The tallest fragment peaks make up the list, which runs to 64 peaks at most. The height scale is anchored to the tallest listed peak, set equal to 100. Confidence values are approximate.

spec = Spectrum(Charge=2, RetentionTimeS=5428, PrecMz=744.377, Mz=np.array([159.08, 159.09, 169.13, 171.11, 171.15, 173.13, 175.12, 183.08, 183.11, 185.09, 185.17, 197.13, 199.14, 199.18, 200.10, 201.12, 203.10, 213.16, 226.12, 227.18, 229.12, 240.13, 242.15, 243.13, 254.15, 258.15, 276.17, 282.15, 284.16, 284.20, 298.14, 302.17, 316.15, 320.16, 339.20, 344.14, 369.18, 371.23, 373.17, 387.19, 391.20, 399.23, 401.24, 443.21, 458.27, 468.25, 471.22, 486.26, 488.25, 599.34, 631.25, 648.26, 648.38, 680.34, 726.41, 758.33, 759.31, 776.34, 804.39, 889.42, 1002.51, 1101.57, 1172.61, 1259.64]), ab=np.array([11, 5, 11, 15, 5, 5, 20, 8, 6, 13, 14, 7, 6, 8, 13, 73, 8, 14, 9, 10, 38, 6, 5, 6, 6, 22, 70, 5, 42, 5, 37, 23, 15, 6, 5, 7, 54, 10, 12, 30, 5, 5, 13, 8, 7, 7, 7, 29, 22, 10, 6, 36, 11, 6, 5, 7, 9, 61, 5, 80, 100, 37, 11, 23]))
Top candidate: DISAVLLQC[Carbamidomethyl]PDTR
Match probability: 90%
Next best: none in contention
Mods: carbamidomethylation on C9 | Chemical formula: C62H106N18O22S | Intensity explained: 75% | Cleavages seen: 10 of 12 | Neutral mass: 1486.739 Da | Order taken from the database: D1-I2, Q8-C9
Assignments: {"175.12": "y1", "276.17": "y2", "391.20": "y3", "488.25": "y4", "776.34": "y6", "889.42": "y7", "1002.51": "y8", "1101.57": "y9", "1172.61": "y10", "1259.64": "y11", "229.12": "b2", "316.15": "b3", "387.19": "b4", "486.26": "b5", "599.34": "b6", "471.22": "y4-NH3", "631.25": "y5-NH3", "758.33": "y6-H2O", "759.31": "y6-NH3", "298.14": "b3-H2O", "369.18": "b4-H2O", "468.25": "b5-H2O", "201.12": "a2", "458.27": "a5", "159.08": "int. SA", "171.11": "int. AV", "185.17": "int. VL-CO", "199.18": "int. LL-CO", "213.16": "int. VL", "227.18": "int. LL", "240.13": "int. SAV-H2O", "242.15": "int. LQ", "258.15": "int. SAV", "284.20": "int. AVL", "371.23": "int. ISAV"}

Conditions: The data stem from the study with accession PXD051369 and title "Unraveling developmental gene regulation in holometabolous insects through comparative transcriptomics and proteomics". Species sampled: Bombyx mori. Recorded for this sample: material: whole animal; time: pupa, day 3 post-pupation; stage: pupa. Digest: trypsin. Setup: Orbitrap Exploris 480, HCD.